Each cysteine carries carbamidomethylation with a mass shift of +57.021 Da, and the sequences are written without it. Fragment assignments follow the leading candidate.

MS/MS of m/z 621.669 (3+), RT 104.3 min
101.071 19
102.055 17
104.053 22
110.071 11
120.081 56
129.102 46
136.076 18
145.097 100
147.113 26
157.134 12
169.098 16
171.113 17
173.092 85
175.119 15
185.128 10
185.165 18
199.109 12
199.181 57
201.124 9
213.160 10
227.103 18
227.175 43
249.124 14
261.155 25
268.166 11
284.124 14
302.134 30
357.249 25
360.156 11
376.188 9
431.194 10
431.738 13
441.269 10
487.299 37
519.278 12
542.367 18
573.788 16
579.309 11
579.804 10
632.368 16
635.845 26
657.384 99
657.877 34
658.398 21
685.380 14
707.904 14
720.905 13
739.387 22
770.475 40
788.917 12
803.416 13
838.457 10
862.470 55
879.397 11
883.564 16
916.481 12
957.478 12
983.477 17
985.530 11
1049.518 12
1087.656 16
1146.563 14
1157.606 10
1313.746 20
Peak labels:
| m/z | ion |
|---|---|
| 102.055 | imm(E) |
| 120.081 | imm(F) |
| 129.102 | y1-H2O |
| 145.097 | a2 |
| 147.113 | y1 |
| 173.092 | b2 |
| 284.124 | b3-H2O |
| 302.134 | b3 |
| 357.249 | y3 |
| 431.194 | b4-H2O |
| 542.367 | y5 |
| 707.904 | y13++ |
| 770.475 | y7 |
| 883.564 | y8 |
| 1087.656 | y10 |
| 1313.746 | y12 |
Assignment: TAEFTPEGFLLN(deam)GKPLK (0.98)
Mods: deamidation on N12; Molecular formula: C87H135N19O26; Matched intensity: 37%

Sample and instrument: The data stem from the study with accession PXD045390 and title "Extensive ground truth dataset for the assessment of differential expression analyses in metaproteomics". Protease: trypsin. Acquisition: HCD on Orbitrap Exploris 480.